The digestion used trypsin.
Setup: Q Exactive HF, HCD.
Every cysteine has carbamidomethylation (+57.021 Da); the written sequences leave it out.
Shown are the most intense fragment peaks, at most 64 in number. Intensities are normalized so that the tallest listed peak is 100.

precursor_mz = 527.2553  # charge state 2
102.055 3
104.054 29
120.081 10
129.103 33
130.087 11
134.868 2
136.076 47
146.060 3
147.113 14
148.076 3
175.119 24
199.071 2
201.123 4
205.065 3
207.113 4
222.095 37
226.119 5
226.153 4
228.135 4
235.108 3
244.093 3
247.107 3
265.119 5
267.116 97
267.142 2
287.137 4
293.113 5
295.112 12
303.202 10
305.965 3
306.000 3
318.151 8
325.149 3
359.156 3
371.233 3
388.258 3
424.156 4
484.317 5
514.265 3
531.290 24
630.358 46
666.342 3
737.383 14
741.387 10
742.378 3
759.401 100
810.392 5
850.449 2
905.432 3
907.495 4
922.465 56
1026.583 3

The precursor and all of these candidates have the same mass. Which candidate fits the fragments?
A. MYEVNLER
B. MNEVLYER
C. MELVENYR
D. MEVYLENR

Candidate A, MYEVNLER. How many b and y ions match? 7 for A, 2 for B, 2 for C and 3 for D.

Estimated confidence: 99%
Assignments: [(175.119, "y1 +R"), (531.290, "y4 +NLE"), (630.358, "y5 +V"), (759.401, "y6 +E"), (922.465, "y7 +Y"), (295.112, "b2 +MY"), (424.156, "b3 +E"), (287.137, "y2-NH3"), (514.265, "y4-NH3"), (741.387, "y6-H2O"), (742.378, "y6-NH3"), (905.432, "y7-NH3"), (267.116, "a2"), (228.135, "int. NL"), (265.119, "int. YE-CO"), (293.113, "int. YE"), (102.055, "immonium E"), (104.054, "immonium M"), (136.076, "immonium Y")]